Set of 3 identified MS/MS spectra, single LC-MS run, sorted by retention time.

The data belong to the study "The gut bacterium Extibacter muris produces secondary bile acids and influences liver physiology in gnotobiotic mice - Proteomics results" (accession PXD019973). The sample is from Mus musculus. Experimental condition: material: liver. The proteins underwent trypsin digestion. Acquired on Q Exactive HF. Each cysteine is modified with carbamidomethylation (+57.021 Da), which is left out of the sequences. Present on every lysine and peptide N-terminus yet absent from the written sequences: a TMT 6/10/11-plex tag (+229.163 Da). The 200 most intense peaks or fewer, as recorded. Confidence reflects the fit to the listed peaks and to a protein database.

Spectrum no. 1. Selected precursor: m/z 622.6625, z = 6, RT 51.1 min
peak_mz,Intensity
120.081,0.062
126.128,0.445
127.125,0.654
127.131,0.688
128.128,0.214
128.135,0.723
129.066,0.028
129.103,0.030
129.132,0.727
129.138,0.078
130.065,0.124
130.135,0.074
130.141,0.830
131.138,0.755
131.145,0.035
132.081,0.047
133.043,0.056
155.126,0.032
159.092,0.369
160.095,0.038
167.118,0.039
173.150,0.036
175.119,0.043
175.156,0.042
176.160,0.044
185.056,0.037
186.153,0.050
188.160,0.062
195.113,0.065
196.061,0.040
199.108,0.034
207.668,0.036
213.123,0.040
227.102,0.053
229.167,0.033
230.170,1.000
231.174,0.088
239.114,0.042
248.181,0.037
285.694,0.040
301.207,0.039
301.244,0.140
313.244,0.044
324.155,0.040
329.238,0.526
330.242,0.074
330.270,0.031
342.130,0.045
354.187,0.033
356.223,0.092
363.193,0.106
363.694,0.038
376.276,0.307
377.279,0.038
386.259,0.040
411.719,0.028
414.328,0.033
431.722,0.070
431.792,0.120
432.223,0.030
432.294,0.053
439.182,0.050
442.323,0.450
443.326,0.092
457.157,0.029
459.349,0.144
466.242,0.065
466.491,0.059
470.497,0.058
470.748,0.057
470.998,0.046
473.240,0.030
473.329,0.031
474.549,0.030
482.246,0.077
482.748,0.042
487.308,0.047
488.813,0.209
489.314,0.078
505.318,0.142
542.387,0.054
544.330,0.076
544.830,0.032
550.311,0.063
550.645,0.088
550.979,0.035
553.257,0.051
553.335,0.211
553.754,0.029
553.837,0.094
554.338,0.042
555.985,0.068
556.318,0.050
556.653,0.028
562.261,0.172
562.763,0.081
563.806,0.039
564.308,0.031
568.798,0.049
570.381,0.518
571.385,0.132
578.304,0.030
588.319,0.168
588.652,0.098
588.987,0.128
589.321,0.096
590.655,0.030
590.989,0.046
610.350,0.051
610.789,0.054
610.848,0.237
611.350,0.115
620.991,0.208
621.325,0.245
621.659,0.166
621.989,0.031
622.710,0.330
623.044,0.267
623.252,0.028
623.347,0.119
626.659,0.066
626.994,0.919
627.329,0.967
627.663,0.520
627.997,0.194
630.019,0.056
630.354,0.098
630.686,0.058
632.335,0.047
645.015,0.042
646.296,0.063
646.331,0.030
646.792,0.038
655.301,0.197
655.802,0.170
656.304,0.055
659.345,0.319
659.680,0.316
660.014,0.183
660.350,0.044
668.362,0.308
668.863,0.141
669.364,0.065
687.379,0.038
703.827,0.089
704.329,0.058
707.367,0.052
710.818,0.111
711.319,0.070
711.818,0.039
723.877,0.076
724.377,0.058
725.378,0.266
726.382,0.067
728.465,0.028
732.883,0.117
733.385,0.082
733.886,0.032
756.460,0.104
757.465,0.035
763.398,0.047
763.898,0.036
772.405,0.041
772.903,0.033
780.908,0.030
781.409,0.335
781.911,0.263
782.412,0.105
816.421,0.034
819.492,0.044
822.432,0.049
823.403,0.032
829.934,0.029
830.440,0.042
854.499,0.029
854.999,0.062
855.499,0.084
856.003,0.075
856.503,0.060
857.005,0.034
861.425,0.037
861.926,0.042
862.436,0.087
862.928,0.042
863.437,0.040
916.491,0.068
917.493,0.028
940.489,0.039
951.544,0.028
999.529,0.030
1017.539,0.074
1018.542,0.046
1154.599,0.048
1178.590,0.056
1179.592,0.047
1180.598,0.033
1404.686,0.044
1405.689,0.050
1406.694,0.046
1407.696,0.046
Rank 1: VIQWCTHHKDDPPPPEDDENKEK, 99%
Elemental formula: C153[13C]16H260N38[15N]4O50S | Mass error: +2.2 ppm | Protein: S-phase kinase-associated protein 1 (Skp1, Q9WTX5) | Position in protein: 58-80 | Protein's organism: Mus musculus
Peak labels: 376.28: y1, 505.32: y2, 431.79: y3++, 488.81: y4++, 553.34: y5++, 610.85: y6++, 668.36: y7++, 732.88: y8++, 781.41: y9++, 829.93: y10++, 329.24: b1, 442.32: b2, 570.38: b3, 756.46: b4, 916.49: b5, 1017.54: b6, 1154.60: b7, 646.33: b8++, 550.31: b9+++, 626.99: b11+++, 659.35: b12+++, 487.31: y2-H2O, 544.33: y5-H2O++, 723.88: y8-H2O++, 772.41: y9-H2O++, 999.53: b6-H2O, 568.80: b7-H2O++, 301.24: a1, 414.33: a2, 542.39: a3, 728.47: a4, 167.12: internal PP-CO, 195.11: internal PP, 199.11: internal PE-CO, 227.10: internal PE, 239.11: internal TH, 324.16: internal PPE, 342.13: internal PED, 439.18: internal PPED, 457.16: internal PEDD, 588.32: internal KDD, 610.35: internal HKD, 725.38: internal HKDD, 133.04: imm(C(cam)), 159.09: imm(W), 230.17: whole tag, 126.13: reporter ion, 127.13: reporter ion, 127.13: reporter ion, 128.13: reporter ion, 128.14: reporter ion, 129.13: reporter ion, 129.14: reporter ion, 130.14: reporter ion, 130.14: reporter ion, 131.14: reporter ion, 131.15: reporter ion, 160.10: imm(W) 13C, 231.17: whole tag 13C, 330.24: b1 13C, 377.28: y1 13C, 432.29: y3++ 13C, 443.33: b2 13C, 489.31: y4++ 13C, 544.83: y5-H2O++ 13C, 550.65: b9+++ 13C, 550.98: b9+++ 13C2, 553.84: y5++ 13C, 554.34: y5++ 13C2, 571.39: b3 13C, 589.32: internal KDD 13C, 611.35: y6++ 13C, 627.33: b11+++ 13C, 627.66: b11+++ 13C2, 628.00: b11+++ 13C3, 659.68: b12+++ 13C, 660.01: b12+++ 13C2, 660.35: b12+++ 13C3, 668.86: y7++ 13C, 669.36: y7++ 13C2, 724.38: y8-H2O++ 13C, 726.38: internal HKDD 13C, 733.39: y8++ 13C, 733.89: y8++ 13C2, 757.47: b4 13C, 772.90: y9-H2O++ 13C, 781.91: y9++ 13C, 782.41: y9++ 13C2, 830.44: y10++ 13C, 917.49: b5 13C, 1018.54: b6 13C

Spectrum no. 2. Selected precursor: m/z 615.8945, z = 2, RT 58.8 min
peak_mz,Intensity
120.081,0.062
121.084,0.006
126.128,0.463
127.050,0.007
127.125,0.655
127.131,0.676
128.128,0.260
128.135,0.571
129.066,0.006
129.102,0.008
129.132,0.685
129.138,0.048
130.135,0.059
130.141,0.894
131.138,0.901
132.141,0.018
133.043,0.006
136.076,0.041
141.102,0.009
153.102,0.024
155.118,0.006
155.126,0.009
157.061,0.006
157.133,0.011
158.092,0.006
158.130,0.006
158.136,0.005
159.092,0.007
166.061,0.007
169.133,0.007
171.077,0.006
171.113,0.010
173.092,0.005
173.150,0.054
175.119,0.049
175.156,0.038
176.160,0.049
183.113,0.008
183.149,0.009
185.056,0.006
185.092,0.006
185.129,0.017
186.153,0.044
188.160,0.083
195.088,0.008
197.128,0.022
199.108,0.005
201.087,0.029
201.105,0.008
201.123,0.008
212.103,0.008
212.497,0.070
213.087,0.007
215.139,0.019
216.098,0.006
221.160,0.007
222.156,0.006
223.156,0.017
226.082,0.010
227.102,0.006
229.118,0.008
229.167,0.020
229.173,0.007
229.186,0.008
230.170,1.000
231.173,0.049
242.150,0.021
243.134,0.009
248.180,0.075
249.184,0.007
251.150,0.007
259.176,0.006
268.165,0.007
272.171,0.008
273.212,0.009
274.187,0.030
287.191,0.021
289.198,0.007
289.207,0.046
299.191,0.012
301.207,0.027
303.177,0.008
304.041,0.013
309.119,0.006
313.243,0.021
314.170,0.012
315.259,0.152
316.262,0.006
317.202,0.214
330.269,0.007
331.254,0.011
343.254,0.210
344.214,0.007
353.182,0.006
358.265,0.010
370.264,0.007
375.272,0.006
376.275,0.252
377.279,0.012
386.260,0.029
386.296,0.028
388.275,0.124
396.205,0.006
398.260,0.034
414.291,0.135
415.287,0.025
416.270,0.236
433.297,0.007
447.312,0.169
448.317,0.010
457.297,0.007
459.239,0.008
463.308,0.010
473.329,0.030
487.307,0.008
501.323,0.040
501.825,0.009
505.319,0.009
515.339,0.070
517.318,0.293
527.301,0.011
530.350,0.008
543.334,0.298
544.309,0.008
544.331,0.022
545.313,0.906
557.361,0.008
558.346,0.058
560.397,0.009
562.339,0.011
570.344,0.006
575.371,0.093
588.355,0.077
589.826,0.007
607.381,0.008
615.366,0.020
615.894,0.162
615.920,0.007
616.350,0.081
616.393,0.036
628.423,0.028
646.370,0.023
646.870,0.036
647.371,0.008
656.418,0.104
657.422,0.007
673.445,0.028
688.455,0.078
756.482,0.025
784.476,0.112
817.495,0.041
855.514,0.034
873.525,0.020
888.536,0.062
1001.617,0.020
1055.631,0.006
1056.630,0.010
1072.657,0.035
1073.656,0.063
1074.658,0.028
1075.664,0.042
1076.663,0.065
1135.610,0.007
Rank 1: LAELQAK, 99%
Elemental formula: C50[13C]8H101N11[15N]2O15 | Mass error: -0.4 ppm | Protein: Programmed cell death protein 5 (Pdcd5, P56812) | Position in protein: 14-20 | Protein's organism: Mus musculus
Peak labels: 376.28: y1, 447.31: y2, 575.37: y3, 688.46: y4, 817.50: y5, 888.54: y6, 343.25: b1, 414.29: b2, 543.33: b3, 656.42: b4, 784.48: b5, 855.51: b6, 358.27: y1-H2O, 557.36: y3-H2O, 558.35: y3-NH3, 315.26: a1, 386.30: a2, 515.34: a3, 628.42: a4, 756.48: a5, 607.38: p-NH3++, 615.89: p++, 314.17: internal AEL, 230.17: whole tag, 126.13: reporter ion, 127.13: reporter ion, 127.13: reporter ion, 128.13: reporter ion, 128.14: reporter ion, 129.13: reporter ion, 129.14: reporter ion, 130.14: reporter ion, 130.14: reporter ion, 131.14: reporter ion, 132.14: reporter ion 13C, 231.17: whole tag 13C, 316.26: a1 13C, 377.28: y1 13C, 448.32: y2 13C, 616.39: p++ 13C, 657.42: b4 13C

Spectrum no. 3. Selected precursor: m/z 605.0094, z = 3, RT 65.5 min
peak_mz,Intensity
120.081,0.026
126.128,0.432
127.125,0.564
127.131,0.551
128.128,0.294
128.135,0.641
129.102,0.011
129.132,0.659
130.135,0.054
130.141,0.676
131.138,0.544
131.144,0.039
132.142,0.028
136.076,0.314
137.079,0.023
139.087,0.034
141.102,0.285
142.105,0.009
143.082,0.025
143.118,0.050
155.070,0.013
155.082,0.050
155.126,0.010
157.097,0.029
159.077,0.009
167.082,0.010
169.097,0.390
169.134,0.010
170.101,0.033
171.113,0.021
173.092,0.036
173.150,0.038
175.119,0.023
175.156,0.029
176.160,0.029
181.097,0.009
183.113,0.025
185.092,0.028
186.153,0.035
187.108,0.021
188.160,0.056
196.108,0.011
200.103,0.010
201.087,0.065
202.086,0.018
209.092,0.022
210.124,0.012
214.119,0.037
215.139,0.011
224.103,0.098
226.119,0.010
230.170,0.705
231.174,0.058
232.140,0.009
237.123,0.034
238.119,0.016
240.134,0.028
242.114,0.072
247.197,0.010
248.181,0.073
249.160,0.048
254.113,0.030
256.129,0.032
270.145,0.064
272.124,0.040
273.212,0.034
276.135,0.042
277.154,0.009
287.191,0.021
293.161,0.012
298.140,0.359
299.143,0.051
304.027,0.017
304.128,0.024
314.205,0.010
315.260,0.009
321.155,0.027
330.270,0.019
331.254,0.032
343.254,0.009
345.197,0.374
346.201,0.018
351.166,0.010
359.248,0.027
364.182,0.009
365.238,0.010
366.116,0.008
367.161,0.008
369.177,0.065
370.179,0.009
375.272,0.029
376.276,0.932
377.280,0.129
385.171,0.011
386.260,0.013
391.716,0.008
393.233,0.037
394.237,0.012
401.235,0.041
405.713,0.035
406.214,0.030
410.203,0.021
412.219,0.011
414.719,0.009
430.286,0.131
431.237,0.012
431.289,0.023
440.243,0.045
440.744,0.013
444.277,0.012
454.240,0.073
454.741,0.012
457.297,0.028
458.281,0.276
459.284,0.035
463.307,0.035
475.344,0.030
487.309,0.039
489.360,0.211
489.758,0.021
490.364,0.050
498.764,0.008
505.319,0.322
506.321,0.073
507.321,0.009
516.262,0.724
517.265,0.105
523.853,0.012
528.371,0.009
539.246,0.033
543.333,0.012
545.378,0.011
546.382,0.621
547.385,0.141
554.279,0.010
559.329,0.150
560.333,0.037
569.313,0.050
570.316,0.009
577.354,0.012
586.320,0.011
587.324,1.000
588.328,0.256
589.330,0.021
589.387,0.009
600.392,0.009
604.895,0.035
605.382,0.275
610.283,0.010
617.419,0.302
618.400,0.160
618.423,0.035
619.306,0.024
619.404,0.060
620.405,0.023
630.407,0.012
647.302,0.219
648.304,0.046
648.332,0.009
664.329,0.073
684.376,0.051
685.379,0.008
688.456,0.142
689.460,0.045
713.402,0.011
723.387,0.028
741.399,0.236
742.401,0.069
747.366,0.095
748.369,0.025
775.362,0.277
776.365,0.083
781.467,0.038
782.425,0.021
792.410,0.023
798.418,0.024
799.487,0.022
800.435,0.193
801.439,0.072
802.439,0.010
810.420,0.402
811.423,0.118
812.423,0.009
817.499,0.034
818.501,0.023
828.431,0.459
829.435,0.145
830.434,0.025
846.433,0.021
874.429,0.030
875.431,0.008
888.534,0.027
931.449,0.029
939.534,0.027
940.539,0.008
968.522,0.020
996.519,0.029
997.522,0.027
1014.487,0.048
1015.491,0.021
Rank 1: DIEPGSPAEAAGLK, 99%
Elemental formula: C74[13C]8H135N17[15N]2O26 | Mass error: +1.6 ppm | Protein: Na(+)/H(+) exchange regulatory cofactor NHE-RF3 (Pdzk1, Q9JIL4) | Position in protein: 270-283 | Protein's organism: Mus musculus
Peak labels: 376.28: y1, 489.36: y2, 546.38: y3, 617.42: y4, 688.46: y5, 817.50: y6, 888.53: y7, 345.20: b1, 458.28: b2, 587.32: b3, 684.38: b4, 741.40: b5, 828.43: b6, 996.52: b8, 359.25: y1-NH3, 528.37: y3-H2O, 600.39: y4-NH3, 799.49: y6-H2O, 569.31: b3-H2O, 723.39: b5-H2O, 810.42: b6-H2O, 430.29: a2, 559.33: a3, 713.40: a5, 800.44: a6, 968.52: a8, 141.10: internal PA-CO, 143.08: internal AA, 143.12: internal GL-CO, 155.08: internal PG, 157.10: internal SP-CO, 167.08: internal SP-H2O, 169.10: internal PA, 171.11: internal GL, 173.09: internal AE-CO, 185.09: internal SP, 200.10: internal AAG, 201.09: internal AE, 224.10: internal PGS-H2O, 238.12: internal SPA-H2O, 242.11: internal PGS, 254.11: internal AEA-H2O, 256.13: internal SPA, 272.12: internal AEA, 298.14: internal PAE, 369.18: internal PAEA, 385.17: internal SPAE, 410.20: internal PGSPA, 539.25: internal PGSPAE, 230.17: whole tag, 126.13: reporter ion, 127.13: reporter ion, 127.13: reporter ion, 128.13: reporter ion, 128.14: reporter ion, 129.13: reporter ion, 130.14: reporter ion, 130.14: reporter ion, 131.14: reporter ion, 131.14: reporter ion, 132.14: reporter ion 13C, 142.11: internal PA-CO 13C, 170.10: internal PA 13C, 231.17: whole tag 13C, 299.14: internal PAE 13C, 346.20: b1 13C, 370.18: internal PAEA 13C, 377.28: y1 13C, 431.29: a2 13C, 459.28: b2 13C, 490.36: y2 13C, 547.39: y3 13C, 560.33: a3 13C, 570.32: b3-H2O 13C, 588.33: b3 13C, 589.33: b3 13C2, 618.42: y4 13C, 685.38: b4 13C, 689.46: y5 13C, 742.40: b5 13C, 801.44: a6 13C, 802.44: a6 13C2, 811.42: b6-H2O 13C, 812.42: b6-H2O 13C2, 818.50: y6 13C, 829.44: b6 13C, 830.43: b6 13C2, 997.52: b8 13C